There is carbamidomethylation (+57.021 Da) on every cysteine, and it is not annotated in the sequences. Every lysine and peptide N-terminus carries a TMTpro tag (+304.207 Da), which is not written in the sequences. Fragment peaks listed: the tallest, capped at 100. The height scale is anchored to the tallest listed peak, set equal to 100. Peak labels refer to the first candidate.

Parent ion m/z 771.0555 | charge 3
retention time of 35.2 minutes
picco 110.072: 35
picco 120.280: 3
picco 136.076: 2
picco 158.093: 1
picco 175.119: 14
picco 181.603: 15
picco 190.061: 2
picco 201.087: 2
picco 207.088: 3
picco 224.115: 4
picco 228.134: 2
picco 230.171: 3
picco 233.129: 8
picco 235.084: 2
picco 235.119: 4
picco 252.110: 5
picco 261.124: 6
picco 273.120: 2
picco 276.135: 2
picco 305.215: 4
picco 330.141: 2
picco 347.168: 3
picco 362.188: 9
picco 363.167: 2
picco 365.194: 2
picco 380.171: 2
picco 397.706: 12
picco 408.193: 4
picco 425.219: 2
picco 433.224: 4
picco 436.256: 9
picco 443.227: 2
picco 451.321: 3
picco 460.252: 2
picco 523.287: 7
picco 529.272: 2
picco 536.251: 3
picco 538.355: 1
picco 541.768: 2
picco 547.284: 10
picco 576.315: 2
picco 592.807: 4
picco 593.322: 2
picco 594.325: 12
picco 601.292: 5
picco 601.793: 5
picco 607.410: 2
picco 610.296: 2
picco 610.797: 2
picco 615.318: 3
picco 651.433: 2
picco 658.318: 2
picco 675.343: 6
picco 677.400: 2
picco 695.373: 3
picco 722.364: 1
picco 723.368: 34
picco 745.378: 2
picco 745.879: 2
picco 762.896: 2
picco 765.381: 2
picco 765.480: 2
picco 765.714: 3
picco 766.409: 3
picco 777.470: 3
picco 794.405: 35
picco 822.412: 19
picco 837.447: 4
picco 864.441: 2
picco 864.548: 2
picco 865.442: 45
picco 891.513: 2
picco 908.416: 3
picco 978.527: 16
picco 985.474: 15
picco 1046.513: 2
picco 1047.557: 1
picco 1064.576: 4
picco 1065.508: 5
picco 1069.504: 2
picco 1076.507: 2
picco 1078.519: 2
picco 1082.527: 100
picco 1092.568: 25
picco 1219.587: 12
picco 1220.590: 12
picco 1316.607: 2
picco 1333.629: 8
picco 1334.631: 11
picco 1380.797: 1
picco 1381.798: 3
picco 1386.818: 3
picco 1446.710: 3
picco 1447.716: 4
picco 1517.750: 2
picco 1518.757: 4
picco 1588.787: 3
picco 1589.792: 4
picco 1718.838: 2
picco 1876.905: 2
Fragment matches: y1 +R (175.119), y3 +GD (347.168), y4 +L (460.252), y5 +S (547.284), y6 +Q (675.343), y7 +F (822.412), y8 +Y (985.474), y9 +P (1082.527), y9++ (541.768), y10 +H (1219.587), y10++ (610.296), y11 +N (1333.629), y12 +L (1446.710), y13 +A (1517.750), y14 +A (1588.787), b1 +M (436.256), b2 +S (523.287), b3 +A (594.325), b4 +E (723.368), b5 +A (794.405), b6 +A (865.442), b7 +L (978.527), b8 +N (1092.568), b9++ +H (615.318), b11++ +PY (745.378), y1-NH3 (158.093), y2-NH3 (273.120), y3-NH3 (330.141), y4-NH3 (443.227), y5-H2O (529.272), y6-NH3 (658.318), y9-NH3 (1065.508), y10-H2O++ (601.292), y11-NH3 (1316.607), b3-H2O (576.315), a4 (695.373), a5 (766.409), a6 (837.447), a8 (1064.576), p-NH3+++ (765.381), internal AE (201.087), internal NH-CO (224.115), internal LN (228.134), internal PY-CO (233.129), internal HP (235.119), internal NH (252.110), internal PY (261.124), internal FQ (276.135), internal FQS (363.167), internal LNH (365.194), internal PYF (408.193), internal PYFQ (536.251), H immonium (110.072), Y immonium (136.076), intact tag (305.215), y10-H2O++ isotope (601.793), y10++ isotope (610.797), b11++ isotope (745.879), p-NH3+++ isotope (765.714), y10 isotope (1220.590), y11 isotope (1334.631), y12 isotope (1447.716), y13 isotope (1518.757), y14 isotope (1589.792)
Candidate: MSAEAALNHPYFQSLGDR (prob. 99%)
Formula: C95[13C]7H156N26[15N]2O31S
Mass error: +2.6 ppm
Matched intensity: 84%
Bonds covered: 16 of 17
From protein: Cyclin-dependent kinase 18 (Cdk18, Q04899)
Location: 391-408
Taxon: Mus musculus
Measured neutral mass: 2310.145 Da

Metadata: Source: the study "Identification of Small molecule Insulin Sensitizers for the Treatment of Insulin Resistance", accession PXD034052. Biological source: Mus musculus. Conditions of this sample: multiplex: pooled TMTpro-16plex channels of mixed experimental conditions. Proteolysis was carried out with trypsin. The peptide ions were fragmented by HCD; the mass spectrometer was Orbitrap Eclipse.